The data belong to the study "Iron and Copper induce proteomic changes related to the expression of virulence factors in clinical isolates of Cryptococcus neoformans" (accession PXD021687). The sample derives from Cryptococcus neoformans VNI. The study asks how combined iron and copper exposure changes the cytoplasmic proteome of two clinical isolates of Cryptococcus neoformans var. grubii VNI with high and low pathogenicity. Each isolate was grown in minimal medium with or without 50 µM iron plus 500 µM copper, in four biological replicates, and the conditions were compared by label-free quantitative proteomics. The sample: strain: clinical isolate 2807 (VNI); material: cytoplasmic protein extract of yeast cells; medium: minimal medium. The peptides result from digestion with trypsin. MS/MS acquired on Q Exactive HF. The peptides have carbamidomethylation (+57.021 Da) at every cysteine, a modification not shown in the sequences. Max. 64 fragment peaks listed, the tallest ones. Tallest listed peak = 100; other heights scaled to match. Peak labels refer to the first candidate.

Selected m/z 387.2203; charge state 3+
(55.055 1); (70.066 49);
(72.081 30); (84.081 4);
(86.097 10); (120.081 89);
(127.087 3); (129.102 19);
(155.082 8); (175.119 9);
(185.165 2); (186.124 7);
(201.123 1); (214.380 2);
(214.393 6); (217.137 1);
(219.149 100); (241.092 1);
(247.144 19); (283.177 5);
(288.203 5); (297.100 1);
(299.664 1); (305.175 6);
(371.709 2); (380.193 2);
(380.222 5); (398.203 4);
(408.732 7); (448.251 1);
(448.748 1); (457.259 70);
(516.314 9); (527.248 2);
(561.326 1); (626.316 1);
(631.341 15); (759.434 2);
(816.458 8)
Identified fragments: 175.119 [y1 +R], 288.203 [y2 +I], 516.314 [y4 +EV], 631.341 [y5 +D], 759.434 [y6 +K], 380.222 [y6^2], 816.458 [y7 +G], 408.732 [y7^2], 457.259 [y8^2 +P], 305.175 [y8^3], 247.144 [b2 +FV], 371.709 [y6-NH3^2], 448.251 [y8-H2O^2], 448.748 [y8-NH3^2], 219.149 [a2], 127.087 [internal-PG-CO], 155.082 [internal-PG], 186.124 [internal-GK], 283.177 [internal-PGK], 398.203 [internal-PGKD], 527.248 [internal-PGKDE], 626.316 [internal-PGKDEV], 70.066 [imm P], 72.081 [imm V], 84.081 [imm K-NH3], 86.097 [imm L/I], 120.081 [imm F]
Best match: FVPGKDEVIR, probability 0.99
Mods: none
Theoretical neutral mass: 1158.6397 Da
Explained intensity: 93%
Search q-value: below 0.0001
Stretches of unproven order: F1-V2, E7-V8